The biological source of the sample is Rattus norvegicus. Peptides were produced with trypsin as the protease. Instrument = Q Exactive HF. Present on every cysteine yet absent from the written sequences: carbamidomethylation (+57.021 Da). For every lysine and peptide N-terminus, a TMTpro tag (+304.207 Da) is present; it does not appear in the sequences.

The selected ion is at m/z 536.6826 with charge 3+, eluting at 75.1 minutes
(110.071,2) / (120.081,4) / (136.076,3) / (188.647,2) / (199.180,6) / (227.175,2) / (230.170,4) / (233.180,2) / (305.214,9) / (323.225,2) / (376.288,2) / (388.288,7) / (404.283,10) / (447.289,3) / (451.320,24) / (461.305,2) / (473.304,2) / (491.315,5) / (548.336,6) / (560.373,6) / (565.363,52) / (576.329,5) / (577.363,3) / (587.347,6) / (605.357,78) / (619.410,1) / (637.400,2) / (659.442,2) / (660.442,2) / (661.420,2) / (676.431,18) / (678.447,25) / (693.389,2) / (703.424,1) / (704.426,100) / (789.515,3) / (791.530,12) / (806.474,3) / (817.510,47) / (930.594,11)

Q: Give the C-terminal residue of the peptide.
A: Lysine, symbol K.

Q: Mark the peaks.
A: 199.180 = internal LL-CO, 227.175 = internal LL, 305.214 = cleaved tag, 376.288 = a1, 404.283 = b1, 451.320 = y1, 473.304 = b2-H2O, 491.315 = b2, 548.336 = y2-NH3, 565.363 = y2, 577.363 = a3, 587.347 = b3-H2O, 605.357 = b3, 661.420 = y3-NH3, 676.431 = a4, 678.447 = y3, 704.426 = b4, 789.515 = a5, 791.530 = y4, 817.510 = b5, 930.594 = b6

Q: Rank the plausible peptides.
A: VSNVLLINK, high, 99%

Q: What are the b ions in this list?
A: b1, b2, b3, b4, b5 and b6.